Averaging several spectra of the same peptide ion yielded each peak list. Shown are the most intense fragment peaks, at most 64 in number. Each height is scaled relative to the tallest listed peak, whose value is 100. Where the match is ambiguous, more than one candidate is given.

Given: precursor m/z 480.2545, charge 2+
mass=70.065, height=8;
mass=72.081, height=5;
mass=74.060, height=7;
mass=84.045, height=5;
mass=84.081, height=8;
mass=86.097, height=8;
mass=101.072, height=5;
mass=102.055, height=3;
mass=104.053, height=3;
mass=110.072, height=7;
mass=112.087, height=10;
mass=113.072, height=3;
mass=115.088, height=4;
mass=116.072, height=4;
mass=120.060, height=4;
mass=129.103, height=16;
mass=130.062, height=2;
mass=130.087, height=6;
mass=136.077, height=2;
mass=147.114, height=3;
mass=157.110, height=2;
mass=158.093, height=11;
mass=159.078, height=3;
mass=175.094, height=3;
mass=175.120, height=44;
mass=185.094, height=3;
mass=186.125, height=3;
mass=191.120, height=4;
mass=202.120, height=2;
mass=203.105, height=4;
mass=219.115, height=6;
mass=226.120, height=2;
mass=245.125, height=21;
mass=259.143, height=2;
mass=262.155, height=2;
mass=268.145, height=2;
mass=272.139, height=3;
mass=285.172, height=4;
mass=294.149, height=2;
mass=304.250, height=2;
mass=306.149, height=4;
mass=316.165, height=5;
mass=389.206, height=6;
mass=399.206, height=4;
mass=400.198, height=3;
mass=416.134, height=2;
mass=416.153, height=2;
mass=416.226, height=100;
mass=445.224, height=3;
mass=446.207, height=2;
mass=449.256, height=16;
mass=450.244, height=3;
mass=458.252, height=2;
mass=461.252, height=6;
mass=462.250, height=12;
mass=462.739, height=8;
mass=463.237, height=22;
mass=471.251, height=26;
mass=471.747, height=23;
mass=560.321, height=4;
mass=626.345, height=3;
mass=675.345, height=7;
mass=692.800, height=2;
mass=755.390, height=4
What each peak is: 175.120 -> y1, 461.252 -> y5, 560.321 -> y6, 675.345 -> y7, 416.226 -> y8²⁺, 285.172 -> b2, 400.198 -> b3, 157.110 -> y1-H2O, 158.093 -> y1-NH3, 272.139 -> y3-NH3, 268.145 -> b2-NH3, 101.072 -> a1, 471.251 -> precursor-H2O²⁺, 471.747 -> precursor-NH3²⁺, 159.078 -> int(TG), 72.081 -> imm(V), 74.060 -> imm(T), 84.045 -> imm(Q-NH3), 112.087 -> imm(R-NH3)
ID: QRDVATGGR (0.99)
Mods: none | Molecular formula: C37H66N16O14 | Theoretical neutral mass: 958.4944 Da | Intensity explained: 53% | Protein's organism: Escherichia coli

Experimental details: Organism of origin: Escherichia coli. Which fragmentation method? HCD.